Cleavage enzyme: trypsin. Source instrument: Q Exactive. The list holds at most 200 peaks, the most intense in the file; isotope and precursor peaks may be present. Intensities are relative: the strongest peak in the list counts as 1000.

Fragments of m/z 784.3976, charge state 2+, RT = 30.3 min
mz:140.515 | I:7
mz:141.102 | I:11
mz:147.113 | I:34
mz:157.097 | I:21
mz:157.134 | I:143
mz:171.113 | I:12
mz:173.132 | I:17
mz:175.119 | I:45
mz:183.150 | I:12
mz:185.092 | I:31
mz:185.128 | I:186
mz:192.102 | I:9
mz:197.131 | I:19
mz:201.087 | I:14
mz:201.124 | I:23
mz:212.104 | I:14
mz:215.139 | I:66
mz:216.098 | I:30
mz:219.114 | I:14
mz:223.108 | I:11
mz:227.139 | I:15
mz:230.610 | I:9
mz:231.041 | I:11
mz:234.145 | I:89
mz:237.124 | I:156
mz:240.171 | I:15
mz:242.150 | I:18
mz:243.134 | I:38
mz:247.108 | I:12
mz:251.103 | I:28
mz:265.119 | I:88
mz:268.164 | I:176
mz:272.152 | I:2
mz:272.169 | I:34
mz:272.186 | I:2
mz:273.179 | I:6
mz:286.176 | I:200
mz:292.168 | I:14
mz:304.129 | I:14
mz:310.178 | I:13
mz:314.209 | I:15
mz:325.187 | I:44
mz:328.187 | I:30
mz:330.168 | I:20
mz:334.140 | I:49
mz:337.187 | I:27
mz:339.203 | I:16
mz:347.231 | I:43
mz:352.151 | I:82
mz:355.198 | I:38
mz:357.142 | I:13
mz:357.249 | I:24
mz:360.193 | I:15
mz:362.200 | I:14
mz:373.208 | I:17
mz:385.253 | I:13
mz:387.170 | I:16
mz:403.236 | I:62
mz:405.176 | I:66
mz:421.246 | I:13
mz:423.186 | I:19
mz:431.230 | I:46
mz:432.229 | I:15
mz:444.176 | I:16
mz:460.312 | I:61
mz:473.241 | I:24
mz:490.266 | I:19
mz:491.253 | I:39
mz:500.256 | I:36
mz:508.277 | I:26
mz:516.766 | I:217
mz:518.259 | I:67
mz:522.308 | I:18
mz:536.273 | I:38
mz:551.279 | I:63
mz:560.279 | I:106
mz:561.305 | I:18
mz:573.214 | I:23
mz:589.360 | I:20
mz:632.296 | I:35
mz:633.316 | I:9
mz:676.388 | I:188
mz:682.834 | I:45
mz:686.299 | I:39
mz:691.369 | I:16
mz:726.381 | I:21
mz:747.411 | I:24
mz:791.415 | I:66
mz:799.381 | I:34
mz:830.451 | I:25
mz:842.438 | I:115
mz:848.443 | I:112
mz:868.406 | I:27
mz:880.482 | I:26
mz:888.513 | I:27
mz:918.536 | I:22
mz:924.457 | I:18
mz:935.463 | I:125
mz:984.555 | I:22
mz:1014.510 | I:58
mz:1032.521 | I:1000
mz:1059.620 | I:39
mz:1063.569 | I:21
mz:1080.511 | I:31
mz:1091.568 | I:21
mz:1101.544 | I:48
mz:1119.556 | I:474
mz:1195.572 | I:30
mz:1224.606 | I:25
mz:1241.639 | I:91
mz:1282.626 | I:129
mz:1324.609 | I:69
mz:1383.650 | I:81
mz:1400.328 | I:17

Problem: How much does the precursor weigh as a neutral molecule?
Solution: Neutral mass = 2 × (m/z − 1.00728) = 1566.781 Da.

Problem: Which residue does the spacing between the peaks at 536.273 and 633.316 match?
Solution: The spacing of 97.043 matches proline (P), whose residue mass is 97.053.

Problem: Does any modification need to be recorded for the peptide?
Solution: Yes. Present: deamidation on N9.

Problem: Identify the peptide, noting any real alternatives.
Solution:
#1 ALTYSPSGN(deam)SELLSK (very strong)

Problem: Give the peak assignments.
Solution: {"147.113": "y1", "234.145": "y2", "347.231": "y3", "460.312": "y4", "589.360": "y5", "676.388": "y6", "791.415": "y7", "848.443": "y8", "935.463": "y9", "1032.521": "y10", "516.766": "y10 2+", "1119.556": "y11", "560.279": "y11 2+", "1282.626": "y12", "1383.650": "y13", "185.128": "b2", "286.176": "b3", "536.273": "b5", "633.316": "b6", "1014.510": "y10-H2O", "1101.544": "y11-H2O", "551.279": "y11-H2O 2+", "268.164": "b3-H2O", "431.230": "b4-H2O", "518.259": "b5-H2O", "157.134": "a2", "508.277": "a5", "157.097": "SP-CO internal", "185.092": "SP internal", "201.124": "LS internal", "215.139": "LT internal", "223.108": "YS-CO internal", "237.124": "TY-CO internal", "243.134": "EL internal", "247.108": "TY-H2O internal", "251.103": "YS internal", "265.119": "TY internal", "314.209": "LLS internal", "330.168": "SEL internal", "334.140": "TYS-H2O internal", "352.151": "TYS internal", "357.142": "PSGN(deam) internal", "444.176": "PSGN(deam)S internal", "573.214": "PSGN(deam)SE internal", "432.229": "b4-H2O isotope"}

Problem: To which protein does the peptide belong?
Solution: SH3 domain-containing protein (TASH3, F4IL68), residues 234 to 248 (shared; other genes: 5).

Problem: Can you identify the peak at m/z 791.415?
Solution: What appears at m/z 791.415 is y7, namely the last 7 residues (NSELLSK), charge 1+.

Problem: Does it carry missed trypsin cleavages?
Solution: Count: 0.

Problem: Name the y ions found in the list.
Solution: y1, y2, y3, y4, y5, y6, y7, y8, y9, y10, y11, y12 and y13.